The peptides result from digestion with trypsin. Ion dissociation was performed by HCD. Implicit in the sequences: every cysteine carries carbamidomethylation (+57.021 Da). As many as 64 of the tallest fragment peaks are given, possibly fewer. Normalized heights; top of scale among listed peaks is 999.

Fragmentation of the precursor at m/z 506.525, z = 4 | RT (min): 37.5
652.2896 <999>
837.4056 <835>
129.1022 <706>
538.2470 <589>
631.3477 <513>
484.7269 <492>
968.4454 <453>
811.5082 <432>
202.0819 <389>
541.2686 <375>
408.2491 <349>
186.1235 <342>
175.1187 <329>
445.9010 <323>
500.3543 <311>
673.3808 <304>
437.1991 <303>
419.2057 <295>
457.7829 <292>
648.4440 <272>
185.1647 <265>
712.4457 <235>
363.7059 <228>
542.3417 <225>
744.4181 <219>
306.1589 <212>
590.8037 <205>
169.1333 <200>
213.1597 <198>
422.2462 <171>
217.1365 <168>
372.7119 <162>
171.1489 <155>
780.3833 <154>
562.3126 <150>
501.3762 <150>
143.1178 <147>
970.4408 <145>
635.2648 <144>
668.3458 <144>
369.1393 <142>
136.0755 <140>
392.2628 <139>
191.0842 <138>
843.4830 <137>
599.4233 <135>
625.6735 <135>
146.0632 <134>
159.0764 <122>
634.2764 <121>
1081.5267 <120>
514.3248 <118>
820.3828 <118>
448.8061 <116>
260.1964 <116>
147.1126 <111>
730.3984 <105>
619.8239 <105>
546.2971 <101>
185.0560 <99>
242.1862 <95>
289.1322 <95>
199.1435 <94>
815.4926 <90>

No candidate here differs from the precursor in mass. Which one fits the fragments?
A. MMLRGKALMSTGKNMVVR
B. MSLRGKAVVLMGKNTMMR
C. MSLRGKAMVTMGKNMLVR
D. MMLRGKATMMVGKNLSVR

Which one? B, MSLRGKAVVLMGKNTMMR. Matches among the b and y ions: 2 for A, 19 for B, 5 for C and 2 for D.

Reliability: 99%
Identified fragments: 171.1489 internal VV-28 | 175.1187 y1 | 185.1647 internal VL-28 | 186.1235 internal GK | 191.0842 a2 | 199.1435 internal VV | 213.1597 internal VL | 289.1322 y2-17 | 306.1589 y2 | 363.7059 b7-18^2 | 372.7119 b7^2 | 419.2057 y7^2 | 422.2462 b8^2 | 437.1991 y3 | 484.7269 y8^2 | 538.2470 y4 | 541.2686 y9^2 | 590.8037 y10^2 | 631.3477 y17^3 | 634.2764 y5-18 | 635.2648 y5-17 | 652.2896 y5 | 673.3808 b6 | 744.4181 b7 | 780.3833 y6 | 815.4926 a8 | 820.3828 y7-17 | 837.4056 y7 | 843.4830 b8 | 968.4454 y8 | 1081.5267 y9